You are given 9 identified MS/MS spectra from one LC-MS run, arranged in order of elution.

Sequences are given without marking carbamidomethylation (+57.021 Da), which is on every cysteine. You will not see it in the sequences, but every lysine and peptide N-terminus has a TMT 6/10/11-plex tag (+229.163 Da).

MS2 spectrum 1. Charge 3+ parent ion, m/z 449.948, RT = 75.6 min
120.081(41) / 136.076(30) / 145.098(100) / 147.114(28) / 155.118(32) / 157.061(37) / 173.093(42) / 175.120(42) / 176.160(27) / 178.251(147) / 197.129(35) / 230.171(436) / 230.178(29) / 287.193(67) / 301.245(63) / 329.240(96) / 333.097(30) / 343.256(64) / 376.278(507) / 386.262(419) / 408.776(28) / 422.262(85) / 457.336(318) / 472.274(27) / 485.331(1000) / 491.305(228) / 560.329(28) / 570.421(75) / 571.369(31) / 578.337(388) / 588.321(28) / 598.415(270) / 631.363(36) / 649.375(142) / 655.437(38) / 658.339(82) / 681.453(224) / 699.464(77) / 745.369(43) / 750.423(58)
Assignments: 376.278: y1 +K, 491.305: y2 +D, 578.337: y3 +S, 649.375: y4 +A, 750.423: y5 +T, 329.240: b1 +V, 386.262: b2 +G, 485.331: b3 +V, 598.415: b4 +I, 699.464: b5 +T, 560.329: y3-H2O, 631.363: y4-H2O, 681.453: b5-H2O, 301.245: a1, 457.336: a3, 570.421: a4, 145.098: int TA-CO, 173.093: int TA, 230.171: cleaved tag
Sequence: VGVITASDK
Match confidence: 99%
Close rivals: none
Modifications: only the fixed ones
Elemental formula: C54[13C]8H108N12[15N]2O18
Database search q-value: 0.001

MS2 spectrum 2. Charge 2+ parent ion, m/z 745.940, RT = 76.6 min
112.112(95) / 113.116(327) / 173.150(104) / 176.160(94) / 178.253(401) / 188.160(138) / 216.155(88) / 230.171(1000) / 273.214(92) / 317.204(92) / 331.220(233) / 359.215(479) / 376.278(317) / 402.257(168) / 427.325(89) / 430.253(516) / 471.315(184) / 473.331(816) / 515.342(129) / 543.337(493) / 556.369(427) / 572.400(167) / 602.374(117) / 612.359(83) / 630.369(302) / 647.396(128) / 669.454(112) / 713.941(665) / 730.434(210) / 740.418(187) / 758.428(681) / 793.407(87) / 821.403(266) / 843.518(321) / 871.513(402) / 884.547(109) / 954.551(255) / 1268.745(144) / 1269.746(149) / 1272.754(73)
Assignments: 376.278: y1 +K, 473.331: y2 +P, 359.215: b1 +E, 430.253: b2 +A, 543.337: b3 +L, 630.369: b4 +S, 758.428: b5 +Q, 871.513: b6 +I, 556.369: y3-CH4SO, 669.454: y4-CH4SO, 884.547: y6-CH4SO, 612.359: b4-H2O, 740.418: b5-H2O, 954.551: b7-CH4SO, 331.220: a1, 402.257: a2, 515.342: a3, 602.374: a4, 730.434: a5, 843.518: a6, 713.941: p-CH4SO++, 230.171: cleaved tag
Sequence: EALSQIM(+15.99)PK
Match confidence: 99%
Close rivals: none
Modifications: oxidation on M7
Elemental formula: C60[13C]8H117N13[15N]2O19S
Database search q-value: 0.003

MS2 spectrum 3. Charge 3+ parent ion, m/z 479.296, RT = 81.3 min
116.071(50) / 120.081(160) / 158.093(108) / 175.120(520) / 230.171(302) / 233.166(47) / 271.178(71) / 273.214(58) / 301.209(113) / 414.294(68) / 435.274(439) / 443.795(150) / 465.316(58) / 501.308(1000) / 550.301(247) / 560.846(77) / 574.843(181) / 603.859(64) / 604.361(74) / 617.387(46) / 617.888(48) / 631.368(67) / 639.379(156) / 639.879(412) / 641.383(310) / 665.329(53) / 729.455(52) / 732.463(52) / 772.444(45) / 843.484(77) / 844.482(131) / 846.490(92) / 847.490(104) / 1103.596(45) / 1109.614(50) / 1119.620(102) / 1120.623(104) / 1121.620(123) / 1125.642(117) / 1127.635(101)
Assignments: 175.120: y1 +R, 435.274: y3 +FL, 550.301: y4 +D, 665.329: y5 +D, 301.209: b1 +A, 414.294: b2 +L, 443.795: b4++ +KD, 501.308: b5++ +D, 574.843: b6++ +F, 158.093: y1-NH3, 271.178: y2-NH3, 273.214: a1, 120.081: imm. F, 230.171: cleaved tag
Sequence: ALKDDFLR
Match confidence: 99%
Close rivals: none
Modifications: only the fixed ones
Elemental formula: C60[13C]8H112N14[15N]2O17
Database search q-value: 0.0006

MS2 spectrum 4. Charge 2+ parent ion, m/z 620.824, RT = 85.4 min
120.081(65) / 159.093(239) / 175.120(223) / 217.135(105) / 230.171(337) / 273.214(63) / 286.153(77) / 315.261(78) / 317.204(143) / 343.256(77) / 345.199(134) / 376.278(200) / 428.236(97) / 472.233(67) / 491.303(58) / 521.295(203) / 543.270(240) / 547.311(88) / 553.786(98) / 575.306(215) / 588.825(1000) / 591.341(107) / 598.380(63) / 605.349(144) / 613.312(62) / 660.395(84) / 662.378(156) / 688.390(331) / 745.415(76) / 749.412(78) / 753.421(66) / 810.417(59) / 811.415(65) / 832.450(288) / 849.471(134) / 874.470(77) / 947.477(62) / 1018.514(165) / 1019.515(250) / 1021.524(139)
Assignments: 175.120: y1 +R, 749.412: y5, 345.199: b1 +D, 286.153: y2-NH3, 472.233: y3-NH3, 832.450: y6-CH4SO, 428.236: b2-CH4SO, 575.306: b3-CH4SO, 688.390: b4-CH4SO, 874.470: b5-CH4SO, 317.204: a1, 588.825: p-CH4SO++, 120.081: imm. F, 159.093: imm. W, 230.171: cleaved tag
Sequence: DM(+15.99)FLWQR
Match confidence: 98%
Close rivals: none
Modifications: oxidation on M2
Elemental formula: C54[13C]4H86N13[15N]O14S
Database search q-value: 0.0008
Looks chimeric with: IM(+15.99)TAM(+15.99)VTPFNDK, 3+, precursor 620.00. Ions: 376.278: y1, 491.303: y2, 591.341: b3, 605.349: y3, 662.378: b4, 849.471: y5

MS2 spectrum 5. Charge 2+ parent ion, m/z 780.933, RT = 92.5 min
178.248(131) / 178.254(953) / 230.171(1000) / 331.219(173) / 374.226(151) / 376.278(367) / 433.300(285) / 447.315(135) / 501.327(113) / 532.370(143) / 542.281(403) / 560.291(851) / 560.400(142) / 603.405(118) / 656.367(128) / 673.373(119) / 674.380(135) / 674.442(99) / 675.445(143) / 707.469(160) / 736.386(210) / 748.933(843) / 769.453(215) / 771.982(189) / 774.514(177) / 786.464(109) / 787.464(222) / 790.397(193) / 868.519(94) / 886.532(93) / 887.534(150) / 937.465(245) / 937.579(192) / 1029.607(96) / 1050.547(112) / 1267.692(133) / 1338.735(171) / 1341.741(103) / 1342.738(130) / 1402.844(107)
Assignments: 376.278: y1 +K, 447.315: y2 +A, 560.400: y3 +L, 707.469: y4 +F, 331.219: b1 +T, 560.291: b3 +ND, 937.579: y6-CH4SO, 542.281: b3-H2O, 790.397: b5-CH4SO, 937.465: b6-CH4SO, 1050.547: b7-CH4SO, 748.933: p-CH4SO++, 230.171: cleaved tag
Sequence: TNDM(+15.99)FFLAK
Match confidence: 99%
Close rivals: none
Modifications: oxidation on M4
Elemental formula: C66[13C]8H115N13[15N]2O19S
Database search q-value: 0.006

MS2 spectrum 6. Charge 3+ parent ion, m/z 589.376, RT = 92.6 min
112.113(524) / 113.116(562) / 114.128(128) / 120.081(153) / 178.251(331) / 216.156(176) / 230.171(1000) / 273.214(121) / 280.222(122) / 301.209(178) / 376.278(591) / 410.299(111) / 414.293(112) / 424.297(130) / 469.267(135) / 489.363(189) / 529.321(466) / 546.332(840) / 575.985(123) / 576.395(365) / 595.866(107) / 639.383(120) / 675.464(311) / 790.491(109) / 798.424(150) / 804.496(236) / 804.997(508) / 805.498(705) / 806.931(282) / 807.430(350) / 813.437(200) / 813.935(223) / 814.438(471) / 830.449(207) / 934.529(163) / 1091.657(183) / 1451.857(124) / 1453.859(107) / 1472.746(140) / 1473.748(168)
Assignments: 376.278: y1 +K, 489.363: y2 +L, 576.395: y3 +S, 675.464: y4 +V, 790.491: y5 +D, 424.297: b3++ +KLF, 1091.657: b5 +ED, 546.332: b5++, 595.866: b6++ +V, 639.383: b7++ +S, 120.081: imm. F, 230.171: cleaved tag
Sequence: KLFEDVSLK
Match confidence: 99%
Close rivals: none
Modifications: only the fixed ones
Elemental formula: C74[13C]12H143N14[15N]3O21
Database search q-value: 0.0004

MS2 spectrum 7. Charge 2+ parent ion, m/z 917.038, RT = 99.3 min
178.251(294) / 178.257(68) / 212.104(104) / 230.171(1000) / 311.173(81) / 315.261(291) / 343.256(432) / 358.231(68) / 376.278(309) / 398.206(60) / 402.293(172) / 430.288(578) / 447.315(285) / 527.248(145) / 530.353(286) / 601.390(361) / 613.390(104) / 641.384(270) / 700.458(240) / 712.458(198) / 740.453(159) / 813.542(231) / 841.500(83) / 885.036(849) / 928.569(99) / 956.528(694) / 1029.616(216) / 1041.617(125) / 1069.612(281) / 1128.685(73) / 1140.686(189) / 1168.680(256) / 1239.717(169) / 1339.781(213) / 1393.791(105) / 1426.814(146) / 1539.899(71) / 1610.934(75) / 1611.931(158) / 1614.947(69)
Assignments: 376.278: y1 +K, 447.315: y2 +A, 343.256: b1 +L, 430.288: b2 +S, 641.384: b4 +PN, 740.453: b5 +V, 841.500: b6 +T, 956.528: b7 +D, 1069.612: b8 +I, 1168.680: b9 +V, 1239.717: b10 +A, 530.353: y3-CH4SO, 601.390: y4-CH4SO, 700.458: y5-CH4SO, 813.542: y6-CH4SO, 928.569: y7-CH4SO, 1029.616: y8-CH4SO, 1128.685: y9-CH4SO, 1339.781: y11-CH4SO, 1426.814: y12-CH4SO, 1393.791: b12-CH4SO, 315.261: a1, 402.293: a2, 613.390: a4, 712.458: a5, 1041.617: a8, 1140.686: a9, 885.036: p-CH4SO++, 212.104: int PN, 311.173: int PNV, 398.206: int SPNV, 527.248: int PNVTD, 230.171: cleaved tag
Sequence: LSPNVTDIVAM(+15.99)AK
Match confidence: 99%
Close rivals: none
Modifications: oxidation on M11
Elemental formula: C75[13C]8H143N17[15N]2O24S
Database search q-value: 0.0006

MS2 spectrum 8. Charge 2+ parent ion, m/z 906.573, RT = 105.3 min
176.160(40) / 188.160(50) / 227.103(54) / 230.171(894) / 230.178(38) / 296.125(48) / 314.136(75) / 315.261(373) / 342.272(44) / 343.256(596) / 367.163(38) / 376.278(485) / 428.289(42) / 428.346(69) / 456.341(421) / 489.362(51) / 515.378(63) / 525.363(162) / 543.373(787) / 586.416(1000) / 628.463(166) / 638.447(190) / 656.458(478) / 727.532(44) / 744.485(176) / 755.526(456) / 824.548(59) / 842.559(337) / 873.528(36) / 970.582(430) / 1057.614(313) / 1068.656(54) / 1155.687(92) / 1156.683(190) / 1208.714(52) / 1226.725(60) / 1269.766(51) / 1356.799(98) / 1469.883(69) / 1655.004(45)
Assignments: 376.278: y1 +K, 489.362: y2 +I, 586.416: y3 +P, 744.485: y5 +SA, 873.528: y6 +E, 970.582: y7 +P, 1057.614: y8 +S, 1156.683: y9 +V, 1269.766: y10 +I, 1356.799: y11 +S, 1469.883: y12 +I, 343.256: b1 +I, 456.341: b2 +I, 543.373: b3 +S, 656.458: b4 +I, 755.526: b5 +V, 842.559: b6 +S, 1068.656: b8 +PE, 1155.687: b9 +S, 1226.725: b10 +A, 525.363: b3-H2O, 638.447: b4-H2O, 824.548: b6-H2O, 1208.714: b10-H2O, 315.261: a1, 428.346: a2, 515.378: a3, 628.463: a4, 727.532: a5, 227.103: int PE, 296.125: int SPE-H2O, 314.136: int SPE, 230.171: cleaved tag
Sequence: IISIVSPESAPIK
Match confidence: 99%
Close rivals: none
Modifications: only the fixed ones
Elemental formula: C78[13C]8H148N16[15N]2O23
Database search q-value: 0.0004

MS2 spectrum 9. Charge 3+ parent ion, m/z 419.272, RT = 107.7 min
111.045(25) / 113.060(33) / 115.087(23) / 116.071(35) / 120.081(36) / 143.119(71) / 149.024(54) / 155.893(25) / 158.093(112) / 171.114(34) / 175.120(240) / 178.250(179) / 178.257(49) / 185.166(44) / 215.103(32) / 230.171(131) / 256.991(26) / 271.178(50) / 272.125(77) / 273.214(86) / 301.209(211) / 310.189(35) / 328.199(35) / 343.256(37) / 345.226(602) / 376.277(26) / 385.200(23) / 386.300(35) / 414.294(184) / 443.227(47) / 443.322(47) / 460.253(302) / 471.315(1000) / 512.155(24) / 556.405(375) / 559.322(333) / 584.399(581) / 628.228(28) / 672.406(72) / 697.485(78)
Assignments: 175.120: y1 +R, 345.226: y3 +GL, 460.253: y4 +D, 559.322: y5 +V, 672.406: y6 +I, 301.209: b1 +A, 414.294: b2 +L, 471.315: b3 +G, 584.399: b4 +L, 697.485: b5 +I, 158.093: y1-NH3, 271.178: y2-NH3, 328.199: y3-NH3, 443.227: y4-NH3, 273.214: a1, 386.300: a2, 443.322: a3, 556.405: a4, 143.119: int LG-CO, 171.114: int LG, 215.103: int VD, 272.125: int VDG, 230.171: cleaved tag
Sequence: ALGLIVDGLR
Match confidence: 99%
Close rivals: none
Modifications: only the fixed ones
Elemental formula: C54[13C]4H103N14[15N]O15
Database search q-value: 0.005

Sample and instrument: Species: Desulfitobacterium hafniense DCB-2. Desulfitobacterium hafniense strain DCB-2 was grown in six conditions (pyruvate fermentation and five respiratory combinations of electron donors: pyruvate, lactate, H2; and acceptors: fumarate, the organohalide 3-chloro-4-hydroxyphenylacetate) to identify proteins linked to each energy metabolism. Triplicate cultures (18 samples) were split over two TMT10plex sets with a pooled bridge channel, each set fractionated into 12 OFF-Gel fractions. The protein sample was treated with trypsin for digestion. Peptides were fragmented with HCD and the spectra were recorded on Orbitrap Fusion Lumos.